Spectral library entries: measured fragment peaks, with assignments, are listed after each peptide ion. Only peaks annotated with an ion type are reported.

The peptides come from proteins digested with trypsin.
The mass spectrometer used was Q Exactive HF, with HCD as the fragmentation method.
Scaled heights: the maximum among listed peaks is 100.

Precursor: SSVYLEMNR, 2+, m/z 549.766
102.055,13 "imm. E"
112.087,7 "imm. R-NH3"
136.076,88 "imm. Y"
147.076,22 "a2"
157.061,14 "b2-H2O"
158.092,9 "y1-NH3"
175.072,29 "b2"
175.119,39 "y1"
215.139,5 "int(LE-CO)"
235.144,21 "int(VY-CO)"
243.134,9 "int(LE)"
249.160,20 "int(YL-CO)"
256.129,61 "b3-H2O"
263.140,11 "int(VY)"
272.135,13 "y2-NH3"
274.140,13 "b3"
277.155,10 "int(YL)"
289.161,6 "y2"
403.178,7 "y3-NH3"
420.203,27 "y3"
532.223,6 "y4-NH3"
662.329,73 "y5"
808.365,4 "y6-NH3"
825.393,100 "y6"
924.462,15 "y7"
P(correct): 0.99

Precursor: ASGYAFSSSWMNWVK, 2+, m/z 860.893
120.081,40 "imm. F"
129.102,9 "y1-H2O"
130.086,10 "y1-NH3"
131.082,7 "a2"
136.076,100 "imm. Y"
141.066,10 "b2-H2O"
147.113,20 "y1"
159.077,12 "b2"
159.092,19 "imm. W"
191.118,10 "int(AF-CO)"
193.097,39 "int(GY-CO)"
198.087,34 "b3-H2O"
207.113,6 "int(YA-CO)"
216.098,15 "b3"
219.113,7 "int(AF)"
221.092,19 "int(GY)"
235.108,11 "int(YA)"
246.181,13 "y2"
290.112,8 "int(SGY-H2O)"
292.129,17 "int(GYA)"
301.131,8 "int(NW)"
308.125,20 "int(SGY)"
351.167,41 "a4"
361.151,15 "b4-H2O"
379.162,21 "b4"
422.204,14 "a5"
432.261,13 "y3"
450.197,8 "b5"
546.302,18 "y4"
677.343,15 "y5"
863.432,9 "y6"
950.455,10 "y7"
1037.487,19 "y8"
1124.519,33 "y9"
1271.586,26 "y10"
1342.629,15 "y11"
P(correct): 0.99

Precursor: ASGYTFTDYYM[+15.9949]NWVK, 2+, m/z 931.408
120.081,24 "imm. F"
129.102,10 "y1-H2O"
130.087,13 "y1-NH3"
131.081,5 "a2"
136.076,100 "imm. Y"
141.066,9 "b2-H2O"
145.061,4 "int(SG)"
147.113,23 "y1"
159.076,13 "b2"
159.092,15 "imm. W"
193.097,30 "int(GY-CO)"
198.087,37 "b3-H2O"
216.098,12 "b3"
221.093,8 "int(GY)"
221.128,20 "int(TF-CO)"
231.113,5 "int(TF-H2O)"
246.181,14 "y2"
247.108,8 "int(YT-H2O)"
249.124,15 "int(TF)"
262.085,5 "int(M[+15.9949]N)"
265.119,7 "int(YT)"
290.113,4 "int(SGY-H2O)"
301.129,4 "int(NW)"
304.129,13 "int(GYT-H2O)"
308.124,6 "int(SGY)"
322.140,11 "int(GYT)"
351.166,27 "a4"
379.161,6 "b4"
409.170,5 "int(SGYT)"
432.261,9 "y3"
452.213,4 "a5"
462.197,9 "b5-H2O"
480.207,6 "b5"
546.304,11 "y4"
609.272,5 "b6-H2O"
693.344,9 "y5"
792.407,6 "y6-CH4SO"
856.409,11 "y6"
955.470,9 "y7-CH4SO"
1019.465,10 "y7"
1070.492,10 "y8-CH4SO"
1134.493,12 "y8"
1171.539,16 "y9-CH4SO"
1235.540,19 "y9"
1318.614,11 "y10-CH4SO"
1382.604,10 "y10"
1419.654,8 "y11-CH4SO"
1483.665,5 "y11"
1484.664,7 "y11+i"
P(correct): 0.99

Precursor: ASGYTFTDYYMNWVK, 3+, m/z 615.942
104.053,4 "imm. M"
120.081,27 "imm. F"
129.102,7 "y1-H2O"
130.086,8 "y1-NH3"
131.082,8 "a2"
136.076,100 "imm. Y"
141.066,3 "b2-H2O"
147.113,12 "y1"
159.077,6 "b2"
159.092,15 "imm. W"
193.097,8 "int(GY-CO)"
198.088,5 "b3-H2O"
216.098,2 "b3"
217.081,3 "int(TD)"
221.091,2 "int(GY)"
221.128,8 "int(TF-CO)"
231.114,2 "int(TF-H2O)"
246.091,7 "int(MN)"
246.182,7 "y2"
249.124,7 "int(TF)"
295.110,2 "int(YM)"
304.130,4 "int(GYT-H2O)"
322.139,4 "int(GYT)"
409.154,3 "int(YMN)"
432.170,6 "int(MNW)"
432.262,4 "y3"
546.306,10 "y4"
677.345,12 "y5"
840.405,9 "y6"
1003.472,3 "y7"
P(correct): 0.99